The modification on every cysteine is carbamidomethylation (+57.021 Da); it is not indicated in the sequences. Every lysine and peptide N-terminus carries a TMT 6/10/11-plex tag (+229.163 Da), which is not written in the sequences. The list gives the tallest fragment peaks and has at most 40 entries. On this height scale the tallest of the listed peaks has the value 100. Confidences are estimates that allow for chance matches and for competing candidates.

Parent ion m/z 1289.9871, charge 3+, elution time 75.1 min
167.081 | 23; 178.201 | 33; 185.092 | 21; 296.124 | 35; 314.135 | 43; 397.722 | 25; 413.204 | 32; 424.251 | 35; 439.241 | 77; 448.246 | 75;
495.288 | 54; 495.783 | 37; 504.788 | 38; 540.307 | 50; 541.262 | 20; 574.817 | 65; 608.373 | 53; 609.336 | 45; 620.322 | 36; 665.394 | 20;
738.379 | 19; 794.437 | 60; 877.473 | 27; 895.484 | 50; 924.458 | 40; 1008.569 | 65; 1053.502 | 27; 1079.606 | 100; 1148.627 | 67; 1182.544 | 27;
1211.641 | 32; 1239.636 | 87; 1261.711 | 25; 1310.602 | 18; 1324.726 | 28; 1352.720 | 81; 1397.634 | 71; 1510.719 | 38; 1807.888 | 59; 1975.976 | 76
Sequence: GHALGETLACLPSEVQPAPSLLSQEEWESLFSR - almost certain
Calculated monoisotopic mass: 3866.9352 Da | Precursor error: +1.1 ppm | Bond coverage: 20 of 32 | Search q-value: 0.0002 | From protein: Fatty acid synthase (Fasn, P19096) | Species: Mus musculus | Neutral mass: 3866.939 Da
What each peak is:
167.081 int PS-H2O
185.092 int PS
296.124 int PSE-H2O
314.135 int PSE
397.722 b6^2
413.204 int PSEV
424.251 b2
439.241 b7-H2O^2
448.246 b7^2
495.288 b3
495.783 b8-H2O^2
504.788 b8^2
540.307 b9^2
541.262 int PSEVQ
608.373 b4
609.336 y5
620.322 b10^2
665.394 b5
738.379 y6
794.437 b6
877.473 b7-H2O
895.484 b7
924.458 y7
1008.569 b8
1053.502 y8
1079.606 b9
1182.544 y9
1211.641 a10
1239.636 b10
1310.602 y10
1324.726 a11
1352.720 b11
1397.634 y11
1510.719 y12
1807.888 y15
1975.976 y17

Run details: Sampled organism(s): Mus musculus. Sample details: run type: fraction series; material: liver; genotype: Hlcs floxed; time: 24 h fasted; tmt mix: eGFP-injected control and iCre-injected Hlcs liver knockout; fraction: 6. The proteins were cleaved with trypsin. How were the spectra acquired? On Orbitrap Fusion Lumos, using HCD.